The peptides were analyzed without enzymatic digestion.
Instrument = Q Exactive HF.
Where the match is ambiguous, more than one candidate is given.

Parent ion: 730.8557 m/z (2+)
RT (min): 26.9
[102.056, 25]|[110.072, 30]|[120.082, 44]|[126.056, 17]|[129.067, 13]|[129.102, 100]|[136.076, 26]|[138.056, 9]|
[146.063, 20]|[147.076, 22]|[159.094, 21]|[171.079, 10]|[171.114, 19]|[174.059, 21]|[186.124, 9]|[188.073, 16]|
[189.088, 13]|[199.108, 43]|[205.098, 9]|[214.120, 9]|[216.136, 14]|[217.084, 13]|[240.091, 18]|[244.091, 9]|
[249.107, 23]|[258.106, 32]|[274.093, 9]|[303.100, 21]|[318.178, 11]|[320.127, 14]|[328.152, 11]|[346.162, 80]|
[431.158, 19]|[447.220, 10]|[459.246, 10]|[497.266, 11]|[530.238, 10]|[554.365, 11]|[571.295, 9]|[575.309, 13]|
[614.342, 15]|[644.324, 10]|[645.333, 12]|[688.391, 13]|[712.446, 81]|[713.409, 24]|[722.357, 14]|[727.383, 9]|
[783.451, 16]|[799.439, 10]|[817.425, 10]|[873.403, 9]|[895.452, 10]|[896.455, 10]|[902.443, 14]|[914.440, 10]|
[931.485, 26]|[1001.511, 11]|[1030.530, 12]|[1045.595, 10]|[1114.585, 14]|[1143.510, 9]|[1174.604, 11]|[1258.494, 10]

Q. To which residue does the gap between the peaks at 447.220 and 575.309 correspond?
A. Observed 128.089, residue mass 128.095, matched to lysine (K).

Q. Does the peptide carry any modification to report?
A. Yes, report acetylation on the N-terminus.

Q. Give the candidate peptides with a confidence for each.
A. (+42.01)-MEQVNELKEKGN
Est. probability: 99%

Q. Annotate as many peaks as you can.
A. y8 931.485, immonium E 102.056, b2 303.100, b1 174.059, a1 146.063, b3 431.158, parent-NH3++ 722.357, y5 575.309, y6 688.391, y3 318.178, b4 530.238, y11++ 644.324, y4 447.220, y7-H2O 799.439, y8-NH3 914.440, y10-NH3++ 571.295

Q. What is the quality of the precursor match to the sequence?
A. From the calculated m/z, 730.8561, an error of -0.6 ppm follows.

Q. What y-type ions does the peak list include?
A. y3, y4, y5, y6, y8 and y11.

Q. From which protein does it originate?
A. Stress-induced-phosphoprotein 1 (STIP1, P31948), residues 1 to 12.